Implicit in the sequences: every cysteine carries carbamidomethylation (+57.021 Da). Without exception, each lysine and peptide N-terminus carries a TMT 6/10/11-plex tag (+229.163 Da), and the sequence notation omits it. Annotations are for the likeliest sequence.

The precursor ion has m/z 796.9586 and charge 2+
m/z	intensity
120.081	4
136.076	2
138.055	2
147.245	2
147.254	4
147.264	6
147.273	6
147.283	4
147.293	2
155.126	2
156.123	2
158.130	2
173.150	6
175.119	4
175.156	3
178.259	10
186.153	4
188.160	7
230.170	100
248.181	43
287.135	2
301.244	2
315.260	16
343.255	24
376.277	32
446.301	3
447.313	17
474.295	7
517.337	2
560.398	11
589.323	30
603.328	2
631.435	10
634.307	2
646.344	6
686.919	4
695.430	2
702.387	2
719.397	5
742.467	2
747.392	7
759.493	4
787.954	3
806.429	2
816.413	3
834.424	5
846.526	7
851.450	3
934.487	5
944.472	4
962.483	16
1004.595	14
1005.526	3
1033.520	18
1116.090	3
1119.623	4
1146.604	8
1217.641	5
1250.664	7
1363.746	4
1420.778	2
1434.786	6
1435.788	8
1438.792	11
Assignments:
y(1) +K: 376.28
y(2) +A: 447.31
y(3) +L: 560.40
y(4) +A: 631.44
y(5) +Q: 759.49
y(6) +S: 846.53
y(8) +GT: 1004.60
y(9) +D: 1119.62
y(10) +M: 1250.66
b(1) +L: 343.26
b(2) +M: 474.30
b(3) +D: 589.32
b(4) +G: 646.34
b(5) +T: 747.39
b(6) +S: 834.42
b(7) +Q: 962.48
b(8) +A: 1033.52
b(9) +L: 1146.60
b(10) +A: 1217.64
y(5)-17: 742.47
b(6)-18: 816.41
b(7)-18: 944.47
a(1): 315.26
a(2): 446.30
a(5): 719.40
a(6): 806.43
a(7): 934.49
a(8): 1005.53
parent-18^2+: 787.95
internal-SQA: 287.14
intact tag: 230.17
First choice: LMDGTSQALAK - 99%
Modified residues: only the fixed ones | Precursor mass error: +1.1 ppm | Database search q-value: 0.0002 | Neutral mass: 1591.903 Da

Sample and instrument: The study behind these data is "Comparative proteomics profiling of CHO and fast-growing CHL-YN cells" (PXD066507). The analysed material came from Cricetulus griseus. Experimental condition: tmt channels: CHO-K1-IgG cells, CHL-YN-IgG cells, lung tissue (triplicates); fraction: 12. Proteolysis: trypsin. The spectra come from Orbitrap Fusion Lumos, and fragmentation was by HCD.